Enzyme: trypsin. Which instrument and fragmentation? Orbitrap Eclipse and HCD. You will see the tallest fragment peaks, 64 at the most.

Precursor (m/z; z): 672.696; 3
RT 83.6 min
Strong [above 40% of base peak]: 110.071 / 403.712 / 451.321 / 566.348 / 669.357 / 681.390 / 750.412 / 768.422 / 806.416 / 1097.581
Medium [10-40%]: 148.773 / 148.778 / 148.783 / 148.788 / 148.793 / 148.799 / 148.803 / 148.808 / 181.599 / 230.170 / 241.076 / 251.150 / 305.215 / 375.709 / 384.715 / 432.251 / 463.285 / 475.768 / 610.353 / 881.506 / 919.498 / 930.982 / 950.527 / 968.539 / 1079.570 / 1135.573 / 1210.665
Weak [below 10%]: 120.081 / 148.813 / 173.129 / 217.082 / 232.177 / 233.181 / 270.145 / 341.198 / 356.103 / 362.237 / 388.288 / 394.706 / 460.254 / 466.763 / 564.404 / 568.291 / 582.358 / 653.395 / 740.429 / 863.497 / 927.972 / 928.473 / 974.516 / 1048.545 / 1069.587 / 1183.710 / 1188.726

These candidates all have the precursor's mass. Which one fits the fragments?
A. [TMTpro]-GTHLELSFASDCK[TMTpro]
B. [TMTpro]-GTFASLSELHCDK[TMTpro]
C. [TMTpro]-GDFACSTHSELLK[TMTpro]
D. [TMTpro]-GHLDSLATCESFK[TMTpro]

Candidate B.

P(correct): 99%
Identified fragments:
451.321  y1
566.348  y2
669.357  y3
806.416  y4
403.712  y4²⁺
919.498  y5
460.254  y5²⁺
1048.545  y6
1135.573  y7
568.291  y7²⁺
362.237  b1
463.285  b2
610.353  b3
681.390  b4
768.422  b5
881.506  b6
968.539  b7
1097.581  b8
1210.665  b9
394.706  y4-H2O²⁺
750.412  b5-H2O
863.497  b6-H2O
950.527  b7-H2O
1079.570  b8-H2O
582.358  a3
653.395  a4
740.429  a5
1069.587  a8
217.082  internal SE
241.076  internal HC
251.150  internal LH
356.103  internal HCD
110.071  immonium H
120.081  immonium F
305.215  cleaved tag